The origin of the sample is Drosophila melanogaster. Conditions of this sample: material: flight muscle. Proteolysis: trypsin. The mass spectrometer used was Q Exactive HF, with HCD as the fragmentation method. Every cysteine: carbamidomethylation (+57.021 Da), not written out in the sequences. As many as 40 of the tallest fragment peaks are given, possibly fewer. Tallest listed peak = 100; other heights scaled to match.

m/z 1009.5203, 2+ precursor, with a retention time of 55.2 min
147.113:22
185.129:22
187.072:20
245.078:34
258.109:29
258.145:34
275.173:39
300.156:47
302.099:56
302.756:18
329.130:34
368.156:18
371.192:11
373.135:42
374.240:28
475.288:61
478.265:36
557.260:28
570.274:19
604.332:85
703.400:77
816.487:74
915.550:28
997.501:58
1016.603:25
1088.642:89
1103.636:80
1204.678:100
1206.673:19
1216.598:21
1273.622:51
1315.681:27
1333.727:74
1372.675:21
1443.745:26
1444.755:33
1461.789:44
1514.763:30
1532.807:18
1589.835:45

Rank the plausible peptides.
LADEGAQETSTVIVETVQK (prob. 0.99)

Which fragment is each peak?
ion	m/z
y1	147.113
y2	275.173
y3	374.240
y4	475.288
y5	604.332
y6	703.400
y7	816.487
y8	915.550
y9	1016.603
y10	1103.636
y11	1204.678
y12	1333.727
y13	1461.789
y14	1532.807
y15	1589.835
b2	185.129
b3	300.156
b6	557.260
y2-NH3	258.145
y13-NH3	1444.755
int. AD	187.072
int. DE	245.078
int. QE	258.109
int. DEG	302.099
int. ADEG	373.135

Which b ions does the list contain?
b2, b3 and b6.